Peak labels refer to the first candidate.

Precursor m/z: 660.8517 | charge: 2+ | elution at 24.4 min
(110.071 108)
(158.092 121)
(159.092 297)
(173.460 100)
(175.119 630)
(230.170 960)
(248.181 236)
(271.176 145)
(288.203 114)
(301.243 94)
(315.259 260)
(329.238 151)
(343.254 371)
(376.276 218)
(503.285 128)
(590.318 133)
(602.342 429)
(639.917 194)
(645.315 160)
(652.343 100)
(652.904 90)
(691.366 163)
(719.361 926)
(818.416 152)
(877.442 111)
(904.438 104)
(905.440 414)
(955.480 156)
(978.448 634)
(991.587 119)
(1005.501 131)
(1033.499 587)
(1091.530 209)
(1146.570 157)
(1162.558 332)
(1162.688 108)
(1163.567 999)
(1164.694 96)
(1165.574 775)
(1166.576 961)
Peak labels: 230.170 -> whole tag; 719.361 -> b4+; 978.448 -> y7+; 175.119 -> y1+; 1033.499 -> b6+; 602.342 -> y4+; 905.440 -> b5+; 343.254 -> b1+; 159.092 -> Imm-W; 315.259 -> a1+; 691.366 -> a4+; 818.416 -> y6+; 271.176 -> y2-NH3+; 590.318 -> b3+; 1005.501 -> a6+; 503.285 -> b2+; 158.092 -> y1-NH3+; 288.203 -> y2+; 877.442 -> a5+; 652.343 -> p-NH3++
Putative IDs:
  [TMT6plex]-IC[Carbamidomethyl]SEWQIR, very high
Molecular formula: C55[13C]4H94N15[15N]O16S
Calculated mass: 1319.6859 Da
Precursor mass error: +2.2 ppm
Matched intensity: 56%
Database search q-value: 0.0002
From protein: Thrombospondin type-1 domain-containing protein 4 (THSD4, Q6ZMP0)
Measured neutral mass: 1319.689 Da
Stretches of unproven order: none

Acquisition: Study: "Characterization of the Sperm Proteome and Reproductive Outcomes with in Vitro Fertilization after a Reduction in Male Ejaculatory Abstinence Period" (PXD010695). organism=Homo sapiens. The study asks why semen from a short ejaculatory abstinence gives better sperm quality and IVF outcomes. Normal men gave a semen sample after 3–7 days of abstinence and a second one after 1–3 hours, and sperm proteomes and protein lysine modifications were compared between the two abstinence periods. Conditions of this sample: material: sperm from semen; clinical group: normal. Enzyme: trypsin. Spectra were acquired by HCD fragmentation; the instrument was Orbitrap Fusion.